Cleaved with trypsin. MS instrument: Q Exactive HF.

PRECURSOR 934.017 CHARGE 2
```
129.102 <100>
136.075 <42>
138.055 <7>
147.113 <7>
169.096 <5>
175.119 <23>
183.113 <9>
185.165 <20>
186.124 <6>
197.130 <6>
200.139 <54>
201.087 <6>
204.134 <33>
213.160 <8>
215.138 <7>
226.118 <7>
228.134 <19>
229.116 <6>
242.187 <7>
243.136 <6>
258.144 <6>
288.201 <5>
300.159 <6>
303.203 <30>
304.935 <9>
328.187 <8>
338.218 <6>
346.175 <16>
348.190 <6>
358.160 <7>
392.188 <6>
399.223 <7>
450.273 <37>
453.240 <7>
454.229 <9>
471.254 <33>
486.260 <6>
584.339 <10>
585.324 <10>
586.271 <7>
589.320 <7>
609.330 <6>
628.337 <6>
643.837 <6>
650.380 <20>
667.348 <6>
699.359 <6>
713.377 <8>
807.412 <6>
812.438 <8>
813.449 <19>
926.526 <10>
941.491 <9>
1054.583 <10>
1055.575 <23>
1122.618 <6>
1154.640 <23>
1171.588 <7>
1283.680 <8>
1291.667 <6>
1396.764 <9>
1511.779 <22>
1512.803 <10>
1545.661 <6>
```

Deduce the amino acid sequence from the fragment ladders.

From precursor m/z 934.017 and charge 2+, the neutral mass comes to 1866.019 Da.

y ions, from the C-terminus, starting at water plus a proton (19.018):
y1 147.113: +128.095 = K
y2 204.134: +57.021 = G
y3 303.203: +99.069 = V
y4 450.273: +147.070 = F
y6 650.380: +200.107 = tentatively L/I + S, or T + V, order unknown
y7 813.449: +163.069 = Y
y8 926.526: +113.077 = L/I
y9 1055.575: +129.049 = E
y10 1154.640: +99.065 = V
y11 1283.680: +129.040 = E
y12 1396.764: +113.084 = L/I
y13 1511.779: +115.015 = D
Remaining mass between the last y ion and MH+: 355.25 = a gap of unknown composition

Starting from a proton (1.007), the b series reads from the N-terminus:
b2 228.134: +227.127 = tentatively A + R, or L/I + N, or Q + V, order unknown
b4 471.254: +243.120 = tentatively D + K, or G + W, or R + S, order unknown
b5 584.339: +113.085 = L/I
b6 713.377: +129.038 = E
b7 812.438: +99.061 = V
b8 941.491: +129.053 = E
b9 1054.583: +113.092 = L/I

Across the two ladders, b 228.134 to the complement of y 1511.779: 128.12 = K

That gives [227.127]KDLEVELY[200.107]FVGK; these steps do not settle the rest. I and L are not distinguished.

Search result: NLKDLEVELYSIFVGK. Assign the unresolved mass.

227.127: NL, 227.127 by calculation
200.107: SI, 200.116 by calculation
Peptide mass: 1866.014 Da (calculated).

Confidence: confident, 99%
Fragment annotation: 129.10 y1-H2O, 136.08 Y immonium, 147.11 y1, 186.12 y2-H2O, 200.14 a2, 204.13 y2, 228.13 b2, 229.12 internal-DL, 242.19 internal-LK, 303.20 y3, 338.22 b3-H2O, 348.19 internal-SIF, 358.16 internal-DLE, 450.27 y4, 453.24 b4-H2O, 454.23 b4-NH3, 471.25 b4, 584.34 b5, 609.33 b10²⁺, 643.84 b11-H2O²⁺, 650.38 y6, 713.38 b6, 812.44 b7, 813.45 y7, 926.53 y8, 941.49 b8, 1054.58 b9, 1055.58 y9, 1154.64 y10, 1283.68 y11, 1396.76 y12, 1511.78 y13